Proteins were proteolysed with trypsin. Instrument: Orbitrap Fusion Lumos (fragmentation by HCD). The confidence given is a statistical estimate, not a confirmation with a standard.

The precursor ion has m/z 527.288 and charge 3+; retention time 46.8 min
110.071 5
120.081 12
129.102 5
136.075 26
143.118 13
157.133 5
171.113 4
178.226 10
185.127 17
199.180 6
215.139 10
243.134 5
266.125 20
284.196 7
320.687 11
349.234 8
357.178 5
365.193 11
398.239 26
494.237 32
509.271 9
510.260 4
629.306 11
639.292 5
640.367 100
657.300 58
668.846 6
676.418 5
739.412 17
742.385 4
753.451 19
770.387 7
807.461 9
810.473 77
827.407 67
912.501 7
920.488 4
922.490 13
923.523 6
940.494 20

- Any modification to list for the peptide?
  Yes, it has a heavy SILAC label on R13.

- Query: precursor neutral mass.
  The calculation (m/z − 1.00728) × 3 returns 1578.842 Da.

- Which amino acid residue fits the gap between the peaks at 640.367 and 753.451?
  The separation is 113.084, consistent with leucine or isoleucine (L/I) at residue mass 113.084.

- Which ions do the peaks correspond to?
  185.127 y1
284.196 y2
398.239 y3
640.367 y5
320.687 y5++
753.451 y6
810.473 y7
266.125 b2
365.193 b3
494.237 b4
657.300 b5
770.387 b6
827.407 b7
940.494 b8
509.271 y4-H2O
510.260 y4-NH3
639.292 b5-H2O
629.306 a5
742.385 a6
912.501 a8
143.118 int. LG-CO
171.113 int. LG
215.139 int. LE-CO
243.134 int. LE
357.178 int. QVE
110.071 H immonium
136.075 Y immonium

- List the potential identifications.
  - HQVEYLGLLENVR(+10) (prob. 0.99)

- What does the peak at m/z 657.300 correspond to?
  Ion b5 is the peak at m/z 657.300: the first 5 residues (HQVEY), charge 1+.

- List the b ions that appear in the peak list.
  b2, b3, b4, b5, b6, b7 and b8.

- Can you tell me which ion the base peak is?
  m/z 640.367 is assigned as y5, that is, the last 5 residues (LENVR), charge 1+.